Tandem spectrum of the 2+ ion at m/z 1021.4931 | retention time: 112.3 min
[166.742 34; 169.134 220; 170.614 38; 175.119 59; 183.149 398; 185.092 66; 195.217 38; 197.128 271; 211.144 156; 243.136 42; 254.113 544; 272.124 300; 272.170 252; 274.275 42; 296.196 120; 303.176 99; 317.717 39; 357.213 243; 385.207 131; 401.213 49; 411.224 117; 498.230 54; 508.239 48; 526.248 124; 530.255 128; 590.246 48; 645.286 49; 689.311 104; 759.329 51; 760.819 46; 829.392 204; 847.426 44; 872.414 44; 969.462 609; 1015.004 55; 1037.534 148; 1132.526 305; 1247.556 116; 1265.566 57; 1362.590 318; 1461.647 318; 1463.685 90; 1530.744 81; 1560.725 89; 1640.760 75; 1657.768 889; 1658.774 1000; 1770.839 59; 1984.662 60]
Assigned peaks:
ion	m/z
y1 +R	175.119
y2 +P	272.170
y3 +E	401.213
y4 +E	530.255
y5 +D	645.286
y6 +N	759.329
y7 +L	872.414
y8 +P	969.462
y9 +Y	1132.526
y10 +D	1247.556
y11 +D	1362.590
y12 +V	1461.647
y13 +V	1560.725
y14 +P	1657.768
y14^2+	829.392
b3 +SSP	272.124
b4 +I	385.207
b16	1770.839
y14-NH3	1640.760
b3-H2O	254.113
a4	357.213
internal PV-CO	169.134
internal PI-CO	183.149
internal SP	185.092
internal PV	197.128
internal PI	211.144
internal PVV	296.196
internal PVVD	411.224
internal PVVDD	526.248
internal PVVDDY	689.311
y14 isotope	1658.774
Top candidate: SSPIPVVDDYPLNDEEPR
Match confidence: very high
Lower-ranked matches: none close
Modifications: none; Calculated mass: 2040.9640 Da; Precursor error: +3.7 ppm; Explained intensity: 87%; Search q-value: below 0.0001; Precursor neutral mass: 2040.972 Da; Order not fixed by the main ion series: S1-P3

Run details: Sample organism: Arabidopsis thaliana. Recorded for this sample: material: seedlings; time: 8 days growth, 6 h biotin labelling; medium: liquid medium; extract: streptavidin-purified biotinylated proteins, on-bead trypsin digest. The digestion used trypsin. Measurements were performed with Q Exactive Plus as the instrument.